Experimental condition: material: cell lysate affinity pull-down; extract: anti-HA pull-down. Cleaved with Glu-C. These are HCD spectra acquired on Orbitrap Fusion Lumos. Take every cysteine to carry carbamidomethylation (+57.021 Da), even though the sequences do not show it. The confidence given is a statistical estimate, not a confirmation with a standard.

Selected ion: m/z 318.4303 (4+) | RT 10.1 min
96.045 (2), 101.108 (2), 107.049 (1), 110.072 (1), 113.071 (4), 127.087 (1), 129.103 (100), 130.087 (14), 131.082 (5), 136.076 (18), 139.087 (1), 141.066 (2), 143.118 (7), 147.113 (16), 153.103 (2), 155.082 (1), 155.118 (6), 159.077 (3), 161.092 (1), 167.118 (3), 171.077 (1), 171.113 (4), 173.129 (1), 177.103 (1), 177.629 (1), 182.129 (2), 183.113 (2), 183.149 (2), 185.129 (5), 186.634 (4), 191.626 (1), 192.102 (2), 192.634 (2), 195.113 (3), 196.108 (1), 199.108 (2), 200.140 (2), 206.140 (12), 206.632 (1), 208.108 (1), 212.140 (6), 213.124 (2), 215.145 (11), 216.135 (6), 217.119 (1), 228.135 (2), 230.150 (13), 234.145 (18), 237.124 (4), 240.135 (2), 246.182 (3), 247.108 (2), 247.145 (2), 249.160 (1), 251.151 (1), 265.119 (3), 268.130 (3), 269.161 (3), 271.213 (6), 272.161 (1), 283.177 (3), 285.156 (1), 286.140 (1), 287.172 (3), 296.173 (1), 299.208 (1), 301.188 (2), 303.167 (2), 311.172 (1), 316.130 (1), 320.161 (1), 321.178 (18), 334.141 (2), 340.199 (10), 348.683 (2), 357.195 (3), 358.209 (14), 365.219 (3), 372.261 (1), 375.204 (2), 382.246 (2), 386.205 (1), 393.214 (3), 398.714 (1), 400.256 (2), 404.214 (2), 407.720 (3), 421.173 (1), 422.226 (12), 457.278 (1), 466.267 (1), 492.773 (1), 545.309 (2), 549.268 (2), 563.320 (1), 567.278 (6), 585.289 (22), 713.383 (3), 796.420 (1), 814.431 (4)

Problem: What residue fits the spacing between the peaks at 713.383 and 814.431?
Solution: Delta = 101.048; match: threonine (T) (residue mass 101.048).

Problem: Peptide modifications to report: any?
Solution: None to report.

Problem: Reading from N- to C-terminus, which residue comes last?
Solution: K, that is, lysine.

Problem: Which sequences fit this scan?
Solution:
1) GTKAVTKYTSSK, probability 99%

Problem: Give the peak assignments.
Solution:
mz,ion
147.11,y1
234.15,y2
321.18,y3
161.09,y3++
422.23,y4
585.29,y5
713.38,y6
357.20,y6++
814.43,y7
407.72,y7++
492.77,y9++
159.08,b2
287.17,b3
358.21,b4
457.28,b5
129.10,y1-H2O
130.09,y1-NH3
216.14,y2-H2O
217.12,y2-NH3
303.17,y3-H2O
404.21,y4-H2O
567.28,y5-H2O
348.68,y6-NH3++
796.42,y7-H2O
398.71,y7-H2O++
141.07,b2-H2O
269.16,b3-H2O
340.20,b4-H2O
131.08,a2
143.12,int AV-CO
171.11,int AV
200.14,int KA
212.14,int TK-H2O
230.15,int TK
237.12,int YT-CO
247.11,int YT-H2O
265.12,int YT
272.16,int AVT
283.18,int TKA-H2O
299.21,int KAV
301.19,int TKA
375.20,int TKY-H2O
393.21,int TKY
400.26,int TKAV
101.11,immonium K
136.08,immonium Y